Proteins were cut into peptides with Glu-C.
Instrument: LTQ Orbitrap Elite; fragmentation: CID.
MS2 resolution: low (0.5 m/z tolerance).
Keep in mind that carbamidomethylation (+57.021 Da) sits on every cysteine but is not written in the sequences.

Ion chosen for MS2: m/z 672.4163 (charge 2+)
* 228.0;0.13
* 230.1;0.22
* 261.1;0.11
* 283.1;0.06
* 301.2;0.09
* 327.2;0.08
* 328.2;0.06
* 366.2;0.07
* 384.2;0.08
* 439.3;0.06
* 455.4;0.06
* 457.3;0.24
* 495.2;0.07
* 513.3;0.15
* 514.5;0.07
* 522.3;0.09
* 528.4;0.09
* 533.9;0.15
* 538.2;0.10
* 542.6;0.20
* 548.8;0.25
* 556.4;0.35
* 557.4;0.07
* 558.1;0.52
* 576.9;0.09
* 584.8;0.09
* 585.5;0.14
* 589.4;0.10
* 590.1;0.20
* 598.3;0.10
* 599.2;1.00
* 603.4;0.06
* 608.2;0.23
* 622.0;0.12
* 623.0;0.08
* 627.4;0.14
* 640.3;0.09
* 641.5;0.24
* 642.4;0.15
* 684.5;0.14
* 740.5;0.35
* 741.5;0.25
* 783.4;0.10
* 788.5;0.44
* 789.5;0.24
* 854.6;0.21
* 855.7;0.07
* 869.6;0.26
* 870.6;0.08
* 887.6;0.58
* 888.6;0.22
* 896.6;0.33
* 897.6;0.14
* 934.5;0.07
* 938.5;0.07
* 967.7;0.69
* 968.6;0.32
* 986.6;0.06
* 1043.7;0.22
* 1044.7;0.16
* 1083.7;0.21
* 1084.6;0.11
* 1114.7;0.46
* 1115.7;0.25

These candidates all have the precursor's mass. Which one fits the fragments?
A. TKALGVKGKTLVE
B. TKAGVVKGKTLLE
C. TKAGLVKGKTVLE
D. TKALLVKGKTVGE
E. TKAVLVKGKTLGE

Choose B, TKAGVVKGKTLLE.

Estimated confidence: 99%
Peaks accounted for:
  230.1 b2
  261.1 y2
  283.1 b3-H2O
  301.2 b3
  439.3 b5-H2O
  457.3 b5
  522.3 y10^2
  528.4 a6
  556.4 b6
  557.4 b6 13C
  558.1 y11^2
  599.2 b12^2
  603.4 y5
  622.0 y12^2
  684.5 b7
  788.5 y7
  789.5 y7 13C
  869.6 b9
  870.6 b9 13C
  887.6 y8
  888.6 y8 13C
  986.6 y9
  1043.7 y10
  1044.7 y10 13C
  1083.7 b11
  1084.6 b11 13C
  1114.7 y11
  1115.7 y11 13C